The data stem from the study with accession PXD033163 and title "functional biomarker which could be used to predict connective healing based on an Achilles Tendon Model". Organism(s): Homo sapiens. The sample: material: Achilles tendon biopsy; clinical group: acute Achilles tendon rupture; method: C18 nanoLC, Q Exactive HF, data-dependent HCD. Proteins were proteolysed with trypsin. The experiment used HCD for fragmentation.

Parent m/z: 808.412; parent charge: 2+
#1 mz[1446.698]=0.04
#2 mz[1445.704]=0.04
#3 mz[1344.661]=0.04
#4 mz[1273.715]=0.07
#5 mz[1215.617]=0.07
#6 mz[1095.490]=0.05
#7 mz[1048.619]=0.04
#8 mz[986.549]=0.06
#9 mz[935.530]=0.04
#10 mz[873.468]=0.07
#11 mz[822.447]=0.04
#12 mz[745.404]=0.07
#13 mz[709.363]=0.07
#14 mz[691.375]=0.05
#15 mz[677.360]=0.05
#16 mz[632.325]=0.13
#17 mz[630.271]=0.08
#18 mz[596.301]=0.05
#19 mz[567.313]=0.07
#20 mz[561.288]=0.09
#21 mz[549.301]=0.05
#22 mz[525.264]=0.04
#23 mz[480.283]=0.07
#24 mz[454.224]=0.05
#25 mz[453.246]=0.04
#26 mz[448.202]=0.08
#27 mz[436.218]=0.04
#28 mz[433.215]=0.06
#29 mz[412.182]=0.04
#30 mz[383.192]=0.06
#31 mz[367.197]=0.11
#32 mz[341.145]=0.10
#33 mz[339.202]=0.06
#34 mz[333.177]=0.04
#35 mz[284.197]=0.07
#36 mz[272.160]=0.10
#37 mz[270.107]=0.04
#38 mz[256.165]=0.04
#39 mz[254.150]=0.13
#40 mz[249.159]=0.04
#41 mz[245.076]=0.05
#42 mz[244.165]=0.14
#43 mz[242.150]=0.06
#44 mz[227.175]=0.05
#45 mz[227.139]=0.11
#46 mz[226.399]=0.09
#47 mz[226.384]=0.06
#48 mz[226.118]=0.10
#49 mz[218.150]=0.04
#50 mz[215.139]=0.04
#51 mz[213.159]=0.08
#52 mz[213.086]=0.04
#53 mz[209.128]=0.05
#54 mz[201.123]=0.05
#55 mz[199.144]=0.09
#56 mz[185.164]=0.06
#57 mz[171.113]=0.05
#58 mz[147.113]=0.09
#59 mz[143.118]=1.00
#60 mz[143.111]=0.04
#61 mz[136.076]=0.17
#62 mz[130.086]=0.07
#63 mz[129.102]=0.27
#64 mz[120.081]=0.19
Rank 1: [Carbamidomethyl]-ITENDIQIALDDAK (very likely, 90%)
Monoisotopic mass: 1614.8101 Da
Share of listed intensity explained: 52%
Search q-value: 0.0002
Neutral mass: 1614.809 Da
Order not fixed by the main ion series: N4-D5
Fragment matches: 147.11 y1, 218.15 y2, 333.18 y3, 448.20 y4, 561.29 y5, 632.33 y6, 745.40 y7, 873.47 y8, 986.55 y9, 1215.62 y11, 1344.66 y12, 1445.70 y13, 171.11 b1, 272.16 b2, 630.27 b5, 129.10 y1-18, 130.09 y1-17, 201.12 y2-17, 254.15 b2-18, 383.19 b3-18, 143.12 a1, 244.17 a2, 242.15 int(IQ), 1446.70 y13 M+1